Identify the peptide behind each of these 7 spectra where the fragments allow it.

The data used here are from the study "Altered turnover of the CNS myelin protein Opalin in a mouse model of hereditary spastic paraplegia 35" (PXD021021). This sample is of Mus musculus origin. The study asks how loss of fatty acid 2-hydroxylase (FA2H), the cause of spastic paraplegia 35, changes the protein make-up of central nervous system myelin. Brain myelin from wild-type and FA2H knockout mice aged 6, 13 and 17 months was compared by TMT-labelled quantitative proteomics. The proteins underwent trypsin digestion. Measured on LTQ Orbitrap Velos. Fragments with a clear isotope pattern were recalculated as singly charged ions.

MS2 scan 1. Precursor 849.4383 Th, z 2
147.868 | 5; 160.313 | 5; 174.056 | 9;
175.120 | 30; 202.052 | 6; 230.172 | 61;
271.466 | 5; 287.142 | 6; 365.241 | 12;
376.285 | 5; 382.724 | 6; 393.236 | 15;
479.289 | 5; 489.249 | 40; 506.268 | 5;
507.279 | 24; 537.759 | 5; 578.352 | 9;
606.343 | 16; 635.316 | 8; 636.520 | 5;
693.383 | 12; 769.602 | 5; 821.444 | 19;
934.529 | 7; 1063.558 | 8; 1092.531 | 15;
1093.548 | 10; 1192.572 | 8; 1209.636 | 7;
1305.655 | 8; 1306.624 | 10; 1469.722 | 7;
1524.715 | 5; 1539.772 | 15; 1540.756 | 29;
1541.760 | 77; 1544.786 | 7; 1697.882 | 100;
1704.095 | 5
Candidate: [+229.1629]-YNVSQLEEW[+31.9898]LR
P(correct): 0.90
Other candidates: -
Monoisotopic mass: 1696.8623 Da; Precursor mass error: -0.2 ppm; Cleavages seen: 9 of 10
Matched peaks:
ion	m/z
y1	175.120
whole tag	230.172
a1	365.241
b1	393.236
a2	479.289
y3-NH3	489.249
y3	506.268
b2	507.279
y8-H2O++	537.759
a3	578.352
b3	606.343
y4	635.316
b4	693.383
b5	821.444
b6	934.529
b7	1063.558
y8	1092.531
y10	1305.655
precursor	1697.882

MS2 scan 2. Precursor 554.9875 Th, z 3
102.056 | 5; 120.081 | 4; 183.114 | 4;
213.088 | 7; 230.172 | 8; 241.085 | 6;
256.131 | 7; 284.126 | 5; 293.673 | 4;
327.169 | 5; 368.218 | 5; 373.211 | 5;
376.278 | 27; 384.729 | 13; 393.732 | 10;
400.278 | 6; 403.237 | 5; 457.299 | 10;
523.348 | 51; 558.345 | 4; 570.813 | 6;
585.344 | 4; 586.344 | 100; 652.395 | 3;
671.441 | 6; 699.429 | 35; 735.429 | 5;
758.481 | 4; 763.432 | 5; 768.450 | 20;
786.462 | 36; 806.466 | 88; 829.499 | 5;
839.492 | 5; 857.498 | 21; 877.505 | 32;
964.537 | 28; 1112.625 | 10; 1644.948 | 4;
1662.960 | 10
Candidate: [+229.1629]-GLGEISAAT[-18.0106]EFK[+229.1629]
P(correct): 0.80
Other candidates: [+229.1629]-GLGEISAATE[-18.0106]FK[+229.1629] (confidence 0.10)
The site of the modification is ambiguous.
Matched peaks (first sequence):
ion	m/z
Imm-E	102.056
Imm-F	120.081
internal-T[-18.0106]E	213.088
whole tag	230.172
internal-AT[-18.0106]E	284.126
y4++	368.218
y1	376.278
b2	400.278
b3	457.299
y2	523.348
a4	558.345
b4	586.344
y3	652.395
b5	699.429
y4	735.429
b6-H2O	768.450
b6	786.462
y5	806.466
a7	829.499
b7-H2O	839.492
b7	857.498
y6	877.505
y7	964.537
precursor	1662.960

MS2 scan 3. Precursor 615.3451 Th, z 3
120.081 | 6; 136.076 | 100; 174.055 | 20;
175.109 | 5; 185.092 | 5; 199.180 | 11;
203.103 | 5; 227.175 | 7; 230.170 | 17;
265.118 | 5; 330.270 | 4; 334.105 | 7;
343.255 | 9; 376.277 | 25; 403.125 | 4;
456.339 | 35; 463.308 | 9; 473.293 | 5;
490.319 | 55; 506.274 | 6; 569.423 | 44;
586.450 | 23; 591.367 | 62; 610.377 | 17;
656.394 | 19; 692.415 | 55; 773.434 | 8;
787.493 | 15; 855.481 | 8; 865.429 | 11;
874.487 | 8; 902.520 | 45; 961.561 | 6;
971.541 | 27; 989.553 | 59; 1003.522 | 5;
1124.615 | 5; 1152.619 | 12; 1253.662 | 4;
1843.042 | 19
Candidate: [+229.1629]-LIIW[+31.9898]DSYTTNK[+229.1629]
P(correct): 0.90
Other candidates: -
Monoisotopic mass: 1843.0133 Da; Precursor mass error: +0.1 ppm; Cleavages seen: 10 of 10
Matched peaks:
ion	m/z
Imm-Y	136.076
internal-TT-CO	175.109
internal-TT-H2O	185.092
internal-II-CO	199.180
internal-TT	203.103
internal-II	227.175
whole tag	230.170
internal-YT	265.118
internal-W[+31.9898]D	334.105
b1	343.255
y1	376.277
b2	456.339
y2-NH3	473.293
y2	490.319
b3	569.423
y3	591.367
y4	692.415
b4	787.493
y5	855.481
b5	902.520
a6	961.561
b6-H2O	971.541
b6	989.553
a7	1124.615
b7	1152.619
b8	1253.662

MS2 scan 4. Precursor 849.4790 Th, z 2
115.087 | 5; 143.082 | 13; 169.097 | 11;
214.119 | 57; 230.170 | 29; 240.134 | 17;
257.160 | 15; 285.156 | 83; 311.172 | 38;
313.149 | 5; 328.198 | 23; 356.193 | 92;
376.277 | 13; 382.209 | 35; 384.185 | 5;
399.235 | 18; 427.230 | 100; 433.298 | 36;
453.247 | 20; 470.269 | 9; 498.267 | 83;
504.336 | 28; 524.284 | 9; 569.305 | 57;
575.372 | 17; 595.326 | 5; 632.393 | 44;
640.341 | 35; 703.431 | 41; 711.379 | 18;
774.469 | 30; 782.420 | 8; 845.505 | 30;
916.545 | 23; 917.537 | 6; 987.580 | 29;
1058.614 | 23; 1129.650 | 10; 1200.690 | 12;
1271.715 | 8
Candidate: AAAAAAAAAAAAAAAGAAGK[+229.1629]
P(correct): 0.99
Other candidates: -
Monoisotopic mass: 1696.9423 Da; Precursor mass error: +0.7 ppm; Cleavages seen: 18 of 19
Matched peaks:
ion	m/z
a2	115.087
b2	143.082
b3	214.119
whole tag	230.170
a4	257.160
b4	285.156
a5	328.198
b5	356.193
y1	376.277
a6	399.235
b6	427.230
y2	433.298
b7	498.267
y3	504.336
b8	569.305
y4	575.372
y5	632.393
b9	640.341
y6	703.431
b10	711.379
y7	774.469
b11	782.420
y8	845.505
y9	916.545
y10	987.580
y11	1058.614
y12	1129.650
y13	1200.690

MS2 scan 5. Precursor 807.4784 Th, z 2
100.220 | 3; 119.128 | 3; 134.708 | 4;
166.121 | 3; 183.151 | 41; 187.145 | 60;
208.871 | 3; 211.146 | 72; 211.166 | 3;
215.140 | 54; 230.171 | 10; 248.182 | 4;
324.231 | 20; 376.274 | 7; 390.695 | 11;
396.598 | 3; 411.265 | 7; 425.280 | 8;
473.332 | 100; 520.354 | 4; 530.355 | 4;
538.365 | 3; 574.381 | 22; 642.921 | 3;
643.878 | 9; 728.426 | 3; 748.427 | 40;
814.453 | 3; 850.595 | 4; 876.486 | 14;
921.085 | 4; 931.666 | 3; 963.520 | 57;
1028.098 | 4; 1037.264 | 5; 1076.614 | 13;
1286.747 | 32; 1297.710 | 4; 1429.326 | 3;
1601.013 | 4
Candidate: TIIPLISQC[+71.0371]TPK[+229.1629]
P(correct): 0.99
Other candidates: -
Monoisotopic mass: 1612.9425 Da; Precursor mass error: -0.2 ppm; Cleavages seen: 10 of 11
Matched peaks:
ion	m/z
internal-IP-CO	183.151
a2	187.145
internal-IP	211.146
b2	215.140
whole tag	230.171
internal-IIP	324.231
y1	376.274
internal-PLIS	411.265
b4	425.280
y2	473.332
b5-H2O	520.354
b5	538.365
y3	574.381
y9++	643.878
y4	748.427
y5	876.486
y6	963.520
y7	1076.614
y9	1286.747

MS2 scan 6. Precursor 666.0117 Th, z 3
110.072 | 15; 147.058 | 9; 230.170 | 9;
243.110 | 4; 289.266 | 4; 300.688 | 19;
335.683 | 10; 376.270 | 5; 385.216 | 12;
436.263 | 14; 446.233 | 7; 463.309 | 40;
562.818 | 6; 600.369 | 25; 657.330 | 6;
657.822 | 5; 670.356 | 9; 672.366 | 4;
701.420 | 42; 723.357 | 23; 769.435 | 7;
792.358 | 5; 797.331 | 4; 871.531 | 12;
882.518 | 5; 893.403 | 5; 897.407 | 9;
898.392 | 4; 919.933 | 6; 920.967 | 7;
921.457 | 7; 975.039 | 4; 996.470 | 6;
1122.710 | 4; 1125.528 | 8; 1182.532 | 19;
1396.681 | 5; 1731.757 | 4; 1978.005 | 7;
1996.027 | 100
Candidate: [+229.1629]-YNTDC[+71.0371]VQ[+0.9840]GLTHSK[+229.1629]
P(correct): 0.99
Other candidates: -
Monoisotopic mass: 1995.0137 Da; Precursor mass error: -0.2 ppm; Cleavages seen: 9 of 12
Matched peaks:
ion	m/z
Imm-H	110.072
whole tag	230.170
y3++	300.688
y1	376.270
y6++	436.263
y2	463.309
y3	600.369
y4	701.420
b4	723.357
y6	871.531
b5	897.407
b6	996.470
b7	1125.528
b8	1182.532
b10	1396.681
precursor	1996.027

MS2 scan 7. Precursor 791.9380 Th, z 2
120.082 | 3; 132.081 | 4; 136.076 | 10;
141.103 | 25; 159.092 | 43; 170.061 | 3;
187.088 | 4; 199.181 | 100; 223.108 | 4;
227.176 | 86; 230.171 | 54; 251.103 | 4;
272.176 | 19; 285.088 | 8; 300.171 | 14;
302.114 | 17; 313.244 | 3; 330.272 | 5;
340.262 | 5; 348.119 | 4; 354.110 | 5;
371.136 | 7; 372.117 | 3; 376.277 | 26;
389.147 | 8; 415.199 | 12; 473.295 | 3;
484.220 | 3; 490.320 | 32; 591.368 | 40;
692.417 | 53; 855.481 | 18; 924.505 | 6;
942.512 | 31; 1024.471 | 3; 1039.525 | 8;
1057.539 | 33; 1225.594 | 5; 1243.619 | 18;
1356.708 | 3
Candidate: LIIWDSYTTNK[+229.1629]
P(correct): 0.99
Other candidates: -
Monoisotopic mass: 1581.8605 Da; Precursor mass error: +0.6 ppm; Cleavages seen: 9 of 10
Matched peaks:
ion	m/z
Imm-Y	136.076
Imm-W	159.092
a2	199.181
internal-SY-CO	223.108
b2	227.176
whole tag	230.171
internal-SY	251.103
internal-IW-CO	272.176
internal-IW	300.171
internal-WD	302.114
b3	340.262
internal-WDS-H2O	371.136
y1	376.277
internal-WDS	389.147
internal-IWD	415.199
y2-NH3	473.295
y2	490.320
y3	591.368
y4	692.417
y5	855.481
y6-H2O	924.505
y6	942.512
y7-H2O	1039.525
y7	1057.539
y8	1243.619
y9	1356.708